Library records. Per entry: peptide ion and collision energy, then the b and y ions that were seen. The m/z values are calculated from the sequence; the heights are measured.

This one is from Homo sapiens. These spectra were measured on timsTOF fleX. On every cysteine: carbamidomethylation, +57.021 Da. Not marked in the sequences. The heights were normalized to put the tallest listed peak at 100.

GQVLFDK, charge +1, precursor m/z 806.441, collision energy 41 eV
262.140 21 y2
398.240 62 b4
409.208 91 y3
522.292 61 y4
621.361 98 y5
660.335 100 b6

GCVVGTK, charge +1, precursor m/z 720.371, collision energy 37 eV
218.059 58 b2
305.182 95 y3
404.250 62 y4
416.196 100 b4
473.218 28 b5
503.319 42 y5
574.265 88 b6

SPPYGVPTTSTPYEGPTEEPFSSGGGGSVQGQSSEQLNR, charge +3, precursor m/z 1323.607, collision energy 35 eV
530.305 90 y4
601.298 78 b6
780.872 100 y16^2
989.964 89 y20^2
1088.526 57 b11
1146.550 64 y10
1218.057 29 y24^2
1491.671 85 y29^2
1684.761 36 y33^2

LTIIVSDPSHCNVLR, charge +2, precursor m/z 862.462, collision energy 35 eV
328.223 100 b3
441.307 40 b4
540.376 83 b5
661.345 57 y5
742.435 86 b7
798.404 73 y6
982.489 36 y8
1097.516 57 y9
1184.548 62 y10
1283.616 81 y11
1396.700 26 y12

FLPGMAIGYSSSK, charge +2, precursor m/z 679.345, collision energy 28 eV
234.145 27 y2
261.160 51 b2
546.274 8 b5
571.272 73 y5
617.312 71 b6
628.294 52 y6
730.396 25 b7
741.378 91 y7
787.417 41 b8
812.415 63 y8
943.455 43 y9
1000.477 24 y10
1037.512 49 b10
1097.530 100 y11

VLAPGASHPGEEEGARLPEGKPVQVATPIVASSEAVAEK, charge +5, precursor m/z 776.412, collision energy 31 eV
284.197 40 b3
347.193 100 y3
381.250 9 b4
446.261 18 y4
495.759 40 y10^2
517.298 28 y5
573.283 53 b12^2
600.827 77 y12^2
646.341 30 y6
651.351 57 y13^2
666.315 6 b14^2
733.373 48 y7
733.399 34 b8
820.405 66 y8
891.442 96 y9
990.510 36 y10
1042.032 39 b21^2
1200.647 20 y12
1301.695 34 y13
1302.721 39 y26^2

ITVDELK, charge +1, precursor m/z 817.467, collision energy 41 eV
260.197 44 y2
389.239 70 y3
429.234 83 b4
504.266 71 y4
558.277 100 b5
603.335 96 y5
671.361 46 b6
704.383 52 y6

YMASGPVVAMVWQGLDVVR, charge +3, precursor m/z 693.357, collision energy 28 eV
658.388 73 y6
786.447 46 y7
805.391 13 b8
876.428 100 b9
1007.469 66 b10
1106.537 90 b11